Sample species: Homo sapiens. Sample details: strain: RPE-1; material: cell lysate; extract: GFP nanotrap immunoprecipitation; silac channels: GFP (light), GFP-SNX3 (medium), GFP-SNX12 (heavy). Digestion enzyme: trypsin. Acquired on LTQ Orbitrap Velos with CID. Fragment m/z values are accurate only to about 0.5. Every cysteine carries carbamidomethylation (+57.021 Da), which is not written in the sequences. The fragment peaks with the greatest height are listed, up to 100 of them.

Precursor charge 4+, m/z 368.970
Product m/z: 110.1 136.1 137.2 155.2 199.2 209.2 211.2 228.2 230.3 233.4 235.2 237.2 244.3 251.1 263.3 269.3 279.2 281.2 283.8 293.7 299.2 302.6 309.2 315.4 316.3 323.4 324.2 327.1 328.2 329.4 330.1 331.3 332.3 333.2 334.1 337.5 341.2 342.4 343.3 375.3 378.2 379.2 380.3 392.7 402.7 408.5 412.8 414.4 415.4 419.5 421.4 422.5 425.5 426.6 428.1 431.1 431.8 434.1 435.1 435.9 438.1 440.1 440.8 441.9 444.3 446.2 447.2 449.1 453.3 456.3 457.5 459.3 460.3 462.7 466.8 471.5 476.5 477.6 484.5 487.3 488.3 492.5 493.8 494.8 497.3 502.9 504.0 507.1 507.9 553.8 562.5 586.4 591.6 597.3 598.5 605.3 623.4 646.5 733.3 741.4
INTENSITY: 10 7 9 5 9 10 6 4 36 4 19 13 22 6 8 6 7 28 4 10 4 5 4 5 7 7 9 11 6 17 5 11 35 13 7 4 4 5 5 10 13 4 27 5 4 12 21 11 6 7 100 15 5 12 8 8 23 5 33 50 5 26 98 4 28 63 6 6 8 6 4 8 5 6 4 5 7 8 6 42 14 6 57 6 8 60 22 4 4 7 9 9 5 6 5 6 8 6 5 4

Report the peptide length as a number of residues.
Number of residues: 12.

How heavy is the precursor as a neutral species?
Using (m/z − 1.00728) × 4, the mass is 1471.851 Da.

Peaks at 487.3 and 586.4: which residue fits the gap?
The observed gap, 99.1, agrees with the residue mass of valine (V), 99.1.

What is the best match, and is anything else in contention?
- HVLHVQLNR[+10.0083]PNK[+8.0142] | confident

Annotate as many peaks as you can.
m/z 155.2: y1
m/z 269.3: y2
m/z 646.5: y5
m/z 380.3: y6^2+
m/z 444.3: y7^2+
m/z 493.8: y8^2+
m/z 562.5: y9^2+
m/z 446.2: y11^3+
m/z 237.2: b2
m/z 487.3: b4
m/z 244.3: b4^2+
m/z 586.4: b5
m/z 293.7: b5^2+
m/z 414.4: b7^2+
m/z 137.2: y1-H2O
m/z 332.3: b3-H2O
m/z 209.2: a2
m/z 110.1: H immonium
m/z 488.3: b4 iso1